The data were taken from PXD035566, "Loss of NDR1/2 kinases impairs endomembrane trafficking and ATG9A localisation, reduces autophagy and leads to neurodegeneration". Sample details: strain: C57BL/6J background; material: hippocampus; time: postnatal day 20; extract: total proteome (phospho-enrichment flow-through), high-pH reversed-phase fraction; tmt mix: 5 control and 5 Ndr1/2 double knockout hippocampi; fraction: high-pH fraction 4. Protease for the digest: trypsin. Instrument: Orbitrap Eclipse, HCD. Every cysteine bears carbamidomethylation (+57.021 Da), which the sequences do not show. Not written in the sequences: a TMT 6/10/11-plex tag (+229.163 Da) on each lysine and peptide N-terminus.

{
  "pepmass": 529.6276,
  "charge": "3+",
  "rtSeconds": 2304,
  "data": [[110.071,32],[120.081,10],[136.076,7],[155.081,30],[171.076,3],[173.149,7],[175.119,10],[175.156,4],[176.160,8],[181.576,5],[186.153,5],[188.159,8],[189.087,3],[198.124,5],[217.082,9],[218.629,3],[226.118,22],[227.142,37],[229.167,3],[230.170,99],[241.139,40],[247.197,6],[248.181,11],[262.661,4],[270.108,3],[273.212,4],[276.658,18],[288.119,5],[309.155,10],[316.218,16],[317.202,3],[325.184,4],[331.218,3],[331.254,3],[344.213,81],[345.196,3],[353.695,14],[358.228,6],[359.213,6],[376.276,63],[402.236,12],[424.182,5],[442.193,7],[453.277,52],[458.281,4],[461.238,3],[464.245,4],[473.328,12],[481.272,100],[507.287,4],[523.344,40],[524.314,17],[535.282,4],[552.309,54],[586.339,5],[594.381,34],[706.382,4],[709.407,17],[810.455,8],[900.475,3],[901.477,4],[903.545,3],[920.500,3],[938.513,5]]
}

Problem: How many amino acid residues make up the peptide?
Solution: 11 residues in total.

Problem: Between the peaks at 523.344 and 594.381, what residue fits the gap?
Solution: A residue mass of 71.037, that of alanine (A), matches the observed gap of 71.037.

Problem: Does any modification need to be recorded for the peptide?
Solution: No, none.

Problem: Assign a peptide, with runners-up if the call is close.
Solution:
* NHAPGATDAFK: secure

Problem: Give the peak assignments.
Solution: 110.071: imm(H); 120.081: imm(F); 155.081: PG internal; 189.087: TD-CO internal; 217.082: TD internal; 226.118: APG internal; 230.170: tag ion; 241.139: b2++; 270.108: ATD-H2O internal; 276.658: b3++; 288.119: ATD internal; 316.218: a1+; 325.184: b4++; 344.213: b1+; 353.695: b5++; 376.276: y1+; 442.193: PGATD internal; 453.277: a2+; 464.245: b2-NH3+; 481.272: b2+; 523.344: y2+; 524.314: a3+; 535.282: b3-NH3+; 552.309: b3+; 594.381: y3+; 706.382: b5+; 709.407: y4+; 810.455: y5+; 920.500: y7-H2O+; 938.513: y7+

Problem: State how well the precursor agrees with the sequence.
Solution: The mass error is -0.5 ppm, as the calculated m/z is 529.6279.

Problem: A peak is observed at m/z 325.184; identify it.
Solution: Ion b4++ is the peak at m/z 325.184: the first 4 residues (NHAP), charge 2+.